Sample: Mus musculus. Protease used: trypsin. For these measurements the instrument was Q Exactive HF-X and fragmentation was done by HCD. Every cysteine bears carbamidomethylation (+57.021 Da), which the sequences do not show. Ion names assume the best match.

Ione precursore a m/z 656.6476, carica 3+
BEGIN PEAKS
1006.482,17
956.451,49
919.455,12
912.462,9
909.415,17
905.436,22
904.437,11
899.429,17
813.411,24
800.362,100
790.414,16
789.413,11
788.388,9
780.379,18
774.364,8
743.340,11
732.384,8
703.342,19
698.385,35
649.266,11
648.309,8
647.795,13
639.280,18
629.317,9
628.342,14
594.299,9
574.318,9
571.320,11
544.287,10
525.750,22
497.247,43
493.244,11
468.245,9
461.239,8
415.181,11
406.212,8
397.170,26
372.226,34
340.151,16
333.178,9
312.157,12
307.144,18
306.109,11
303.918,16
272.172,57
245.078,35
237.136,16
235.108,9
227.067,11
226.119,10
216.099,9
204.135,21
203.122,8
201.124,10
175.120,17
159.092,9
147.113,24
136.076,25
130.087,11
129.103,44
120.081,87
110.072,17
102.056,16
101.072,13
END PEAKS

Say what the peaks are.
- y(1), 147.113
- y(3), 372.226
- y(6), 698.385
- y(7), 813.411
- b(4), 497.247
- b(5), 594.299
- b(6), 780.379
- b(7), 909.415
- y(1)-H2O, 129.103
- y(1)-NH3, 130.087
- immonium Q, 101.072
- immonium E, 102.056
- immonium W, 159.092

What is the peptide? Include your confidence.
RNPEPWEM[Oxidation]VDPTQPQK
ID confidence: 99%

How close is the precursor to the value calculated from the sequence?
The expected m/z is 656.6475, making the error +0.1 ppm.

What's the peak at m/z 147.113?
The peak at m/z 147.113 comes from y(1), that is, the last residue (K), charge 1+.